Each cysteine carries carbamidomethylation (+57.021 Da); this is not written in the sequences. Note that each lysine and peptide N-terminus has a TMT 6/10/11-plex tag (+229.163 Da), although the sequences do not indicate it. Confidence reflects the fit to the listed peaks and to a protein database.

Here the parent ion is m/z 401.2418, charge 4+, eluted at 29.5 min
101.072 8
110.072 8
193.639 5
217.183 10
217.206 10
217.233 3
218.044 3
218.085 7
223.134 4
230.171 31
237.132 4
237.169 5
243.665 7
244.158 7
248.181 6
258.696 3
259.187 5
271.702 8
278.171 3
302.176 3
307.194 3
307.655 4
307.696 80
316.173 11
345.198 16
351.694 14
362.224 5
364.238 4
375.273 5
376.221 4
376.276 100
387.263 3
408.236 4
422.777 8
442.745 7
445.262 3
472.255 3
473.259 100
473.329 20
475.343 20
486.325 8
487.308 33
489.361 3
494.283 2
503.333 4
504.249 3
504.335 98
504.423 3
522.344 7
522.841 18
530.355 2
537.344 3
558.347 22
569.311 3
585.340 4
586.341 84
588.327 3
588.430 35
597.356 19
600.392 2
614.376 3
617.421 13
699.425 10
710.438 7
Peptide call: TYHALSNLPK (confidence 99%)
Modified residues: only the fixed ones | Molecular formula: C68[13C]8H122N16[15N]2O19 | Explained intensity: 22% | Bond coverage: 6 of 9 | Precursor neutral mass: 1600.938 Da
Marked peaks:
101.072 8 none
110.072 8 H immonium
193.639 5 none
217.183 10 none
217.206 10 none
217.233 3 none
218.044 3 none
218.085 7 none
223.134 4 none
230.171 31 whole tag
237.132 4 none
237.169 5 y2++
243.665 7 none
244.158 7 none
248.181 6 none
258.696 3 none
259.187 5 none
271.702 8 none
278.171 3 none
302.176 3 none
307.194 3 none
307.655 4 none
307.696 80 none
316.173 11 b3++
345.198 16 none
351.694 14 b4++
362.224 5 none
364.238 4 none
375.273 5 none
376.221 4 none
376.276 100 y1+
387.263 3 none
408.236 4 b5++
422.777 8 none
442.745 7 b6-H2O++
445.262 3 none
472.255 3 none
473.259 100 none
473.329 20 y2+
475.343 20 none
486.325 8 none
487.308 33 none
489.361 3 none
494.283 2 b2+
503.333 4 none
504.249 3 none
504.335 98 none
504.423 3 none
522.344 7 none
522.841 18 none
530.355 2 none
537.344 3 none
558.347 22 none
569.311 3 none
585.340 4 none
586.341 84 none
588.327 3 none
588.430 35 none
597.356 19 none
600.392 2 none
614.376 3 none
617.421 13 none
699.425 10 none
710.438 7 none

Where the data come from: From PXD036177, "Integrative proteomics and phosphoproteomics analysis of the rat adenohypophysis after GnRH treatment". In terms of species, the sample is from Rattus norvegicus. Conditions of this sample: material: adenohypophysis; multiplexed conditions: negative control and GnRH (gonadorelin) treated. Proteolysis: trypsin. For these measurements the instrument was Q Exactive HF and fragmentation was done by HCD.